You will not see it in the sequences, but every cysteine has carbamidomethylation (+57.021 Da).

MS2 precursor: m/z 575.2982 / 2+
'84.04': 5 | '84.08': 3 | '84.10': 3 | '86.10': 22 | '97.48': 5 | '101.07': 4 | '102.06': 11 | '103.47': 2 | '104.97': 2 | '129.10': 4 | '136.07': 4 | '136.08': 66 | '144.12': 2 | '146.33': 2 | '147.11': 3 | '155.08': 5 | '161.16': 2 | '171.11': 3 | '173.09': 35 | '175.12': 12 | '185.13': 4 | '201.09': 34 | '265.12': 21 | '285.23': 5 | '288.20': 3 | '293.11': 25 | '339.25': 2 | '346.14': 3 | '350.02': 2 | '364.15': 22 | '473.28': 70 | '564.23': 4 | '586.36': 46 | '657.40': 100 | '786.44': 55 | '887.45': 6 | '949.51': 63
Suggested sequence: AEYEAIGQIR
Est. probability: 0.99
Matched intensity: 92% | Cleavages seen: 7 of 9 | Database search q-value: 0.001 | Neutral mass: 1148.582 Da
Ions assigned:
m/z 84.04: E-H2O immonium
m/z 86.10: L/I immonium
m/z 101.07: Q immonium
m/z 102.06: E immonium
m/z 136.08: Y immonium
m/z 171.11: internal IG
m/z 173.09: a2
m/z 175.12: y1
m/z 185.13: internal AI
m/z 201.09: b2
m/z 265.12: internal EY-CO
m/z 288.20: y2
m/z 293.11: internal EY
m/z 346.14: b3-H2O
m/z 364.15: b3
m/z 473.28: y4
m/z 564.23: b5
m/z 586.36: y5
m/z 657.40: y6
m/z 786.44: y7
m/z 949.51: y8

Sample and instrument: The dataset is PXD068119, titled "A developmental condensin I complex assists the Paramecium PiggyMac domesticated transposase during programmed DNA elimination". Source organism: Paramecium tetraurelia. The enzyme used for digestion was trypsin. For these measurements the instrument was timsTOF Pro 2.